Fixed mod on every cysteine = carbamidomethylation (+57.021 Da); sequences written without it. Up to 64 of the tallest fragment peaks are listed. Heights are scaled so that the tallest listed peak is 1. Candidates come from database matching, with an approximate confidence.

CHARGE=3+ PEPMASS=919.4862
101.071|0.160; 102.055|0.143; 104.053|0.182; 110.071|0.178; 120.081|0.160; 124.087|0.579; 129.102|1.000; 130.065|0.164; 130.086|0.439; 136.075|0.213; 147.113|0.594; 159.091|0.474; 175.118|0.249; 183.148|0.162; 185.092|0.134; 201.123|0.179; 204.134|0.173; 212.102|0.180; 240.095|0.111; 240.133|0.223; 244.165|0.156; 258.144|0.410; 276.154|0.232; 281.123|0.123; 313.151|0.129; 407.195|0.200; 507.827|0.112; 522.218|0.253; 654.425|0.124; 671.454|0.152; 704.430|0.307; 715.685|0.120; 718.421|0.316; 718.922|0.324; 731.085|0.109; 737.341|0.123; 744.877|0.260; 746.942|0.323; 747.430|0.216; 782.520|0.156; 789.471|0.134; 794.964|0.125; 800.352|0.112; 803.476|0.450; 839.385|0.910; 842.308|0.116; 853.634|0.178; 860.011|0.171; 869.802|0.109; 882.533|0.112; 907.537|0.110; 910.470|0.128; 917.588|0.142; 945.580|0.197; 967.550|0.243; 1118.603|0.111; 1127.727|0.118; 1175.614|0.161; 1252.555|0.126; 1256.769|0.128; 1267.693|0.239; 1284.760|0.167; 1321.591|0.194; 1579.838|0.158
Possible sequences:
#1 RGILTLKYPIE[Methyl]HGIITNWDDMEK (prob. 55%)
Peak labels:
ion	m/z
immonium E	102.055
immonium M	104.053
immonium H	110.071
y1-18	129.102
y2-17(2+)	130.065
y1-17	130.086
immonium Y	136.075
y1	147.113
immonium W	159.091
y2-18	258.144
y2	276.154
y3	407.195
y4	522.218
b6	654.425
b12(2+)	718.421
b12(2+) isotope	718.922
b13(2+)	746.942
b7	782.520
b14-17(2+)	794.964
b14(2+)	803.476
b15(2+)	860.011
a8	917.588
b8	945.580
b17(2+)	967.550
b20(2+)	1175.614
y11	1321.591

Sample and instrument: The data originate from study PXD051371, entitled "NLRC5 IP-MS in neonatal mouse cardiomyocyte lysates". Organism(s): Mus musculus. The sample was digested using trypsin. Measured on Q Exactive HF (HCD).